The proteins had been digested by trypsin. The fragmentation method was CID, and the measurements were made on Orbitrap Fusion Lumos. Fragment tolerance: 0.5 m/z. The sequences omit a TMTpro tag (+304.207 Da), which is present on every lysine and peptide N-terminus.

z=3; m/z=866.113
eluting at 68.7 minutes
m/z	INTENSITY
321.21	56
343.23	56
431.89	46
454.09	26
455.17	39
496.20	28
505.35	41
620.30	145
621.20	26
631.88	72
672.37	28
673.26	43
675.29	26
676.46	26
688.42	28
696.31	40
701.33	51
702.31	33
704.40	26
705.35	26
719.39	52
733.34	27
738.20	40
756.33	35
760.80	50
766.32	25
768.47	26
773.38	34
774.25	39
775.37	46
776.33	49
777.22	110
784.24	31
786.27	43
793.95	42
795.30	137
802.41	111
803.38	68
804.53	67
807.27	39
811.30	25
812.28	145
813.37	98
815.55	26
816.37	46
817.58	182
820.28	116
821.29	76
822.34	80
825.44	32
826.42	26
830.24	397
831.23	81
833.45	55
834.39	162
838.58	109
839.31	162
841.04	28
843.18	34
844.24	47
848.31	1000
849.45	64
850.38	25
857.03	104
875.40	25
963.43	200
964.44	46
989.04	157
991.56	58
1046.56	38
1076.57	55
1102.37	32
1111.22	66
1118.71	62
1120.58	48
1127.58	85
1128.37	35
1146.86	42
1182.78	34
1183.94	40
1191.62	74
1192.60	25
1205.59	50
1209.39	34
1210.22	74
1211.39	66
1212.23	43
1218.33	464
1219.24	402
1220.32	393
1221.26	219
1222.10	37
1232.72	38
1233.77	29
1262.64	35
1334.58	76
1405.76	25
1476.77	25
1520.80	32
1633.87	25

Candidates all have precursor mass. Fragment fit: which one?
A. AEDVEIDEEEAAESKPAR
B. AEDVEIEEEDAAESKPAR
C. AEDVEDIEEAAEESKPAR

Choose C, AEDVEDIEEAAEESKPAR. Matched ions (b and y): 23 for A, 16 for B and 30 for C.

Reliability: very strong, 99%
Ion assignments: y3 at 343.23, b2 at 505.35, b3 at 620.30, b3 iso1 at 621.20, y9^2 at 631.88, y10^2 at 696.31, b4-H2O at 701.33, b4 at 719.39, y4 at 775.37, y12^2 at 817.58, a5 at 820.28, b5-H2O at 830.24, b5-H2O iso1 at 831.23, b5 at 848.31, b5 iso1 at 849.45, b6 at 963.43, b6 iso1 at 964.44, y15^2 at 989.04, y6 at 991.56, y16^2 at 1046.56, b7 at 1076.57, y17^2 at 1111.22, y7 at 1120.58, b15^2 at 1127.58, y8 at 1191.62, y8 iso1 at 1192.60, b8 at 1205.59, y9 at 1262.64, b9 at 1334.58, b10 at 1405.76, b11 at 1476.77, y11 at 1520.80, y12 at 1633.87